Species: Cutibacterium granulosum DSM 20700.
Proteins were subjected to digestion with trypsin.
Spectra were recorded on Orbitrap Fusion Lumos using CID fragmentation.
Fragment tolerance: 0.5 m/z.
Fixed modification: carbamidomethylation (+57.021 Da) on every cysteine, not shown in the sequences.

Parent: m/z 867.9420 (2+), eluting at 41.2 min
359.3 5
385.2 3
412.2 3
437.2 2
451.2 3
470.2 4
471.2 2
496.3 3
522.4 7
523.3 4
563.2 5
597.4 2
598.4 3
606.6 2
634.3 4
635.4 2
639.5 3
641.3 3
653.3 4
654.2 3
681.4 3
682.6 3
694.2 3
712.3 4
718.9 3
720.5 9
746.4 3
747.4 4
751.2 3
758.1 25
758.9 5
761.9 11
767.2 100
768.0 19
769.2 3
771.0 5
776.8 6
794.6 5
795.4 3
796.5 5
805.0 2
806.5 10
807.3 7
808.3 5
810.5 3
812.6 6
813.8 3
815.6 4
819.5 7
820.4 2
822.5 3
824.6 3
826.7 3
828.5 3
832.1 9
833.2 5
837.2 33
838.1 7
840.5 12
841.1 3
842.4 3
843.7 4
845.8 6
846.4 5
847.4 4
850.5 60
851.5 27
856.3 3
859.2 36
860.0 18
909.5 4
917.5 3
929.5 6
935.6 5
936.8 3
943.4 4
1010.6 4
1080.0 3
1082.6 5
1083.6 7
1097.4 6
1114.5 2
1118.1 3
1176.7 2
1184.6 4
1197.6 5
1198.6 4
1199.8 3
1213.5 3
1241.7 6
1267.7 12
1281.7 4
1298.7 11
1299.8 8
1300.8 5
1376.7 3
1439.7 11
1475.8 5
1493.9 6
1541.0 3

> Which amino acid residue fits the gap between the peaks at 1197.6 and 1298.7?
Subtraction gives 101.1, which matches the residue mass of threonine (T) (101.0).

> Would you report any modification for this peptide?
None.

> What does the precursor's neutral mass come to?
Neutral mass = 2 × (m/z − 1.00728) = 1733.869 Da.

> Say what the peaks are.
359.3: y3 +VLK | 522.4: y4 +Y | 806.5: y7 +GQV | 935.6: y8 +E | 1082.6: y9 +F | 1197.6: y10 +D | 1298.7: y11 +T | 767.2: y13++ +PH | 437.2: b4 | 653.3: b6 +TD | 929.5: b8 +FE | 1114.5: b10 +GQ | 1213.5: b11 +V | 1376.7: b12 +Y | 1475.8: b13 +V | 1281.7: y11-NH3 | 758.1: y13-H2O++ | 1097.4: b10-NH3 | 859.2: parent-H2O++ | 1198.6: y10 M+1 | 1299.8: y11 M+1

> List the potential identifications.
TTPHTDFEGQVYVLK, 0.99

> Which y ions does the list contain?
y3, y4, y7, y8, y9, y10, y11 and y13.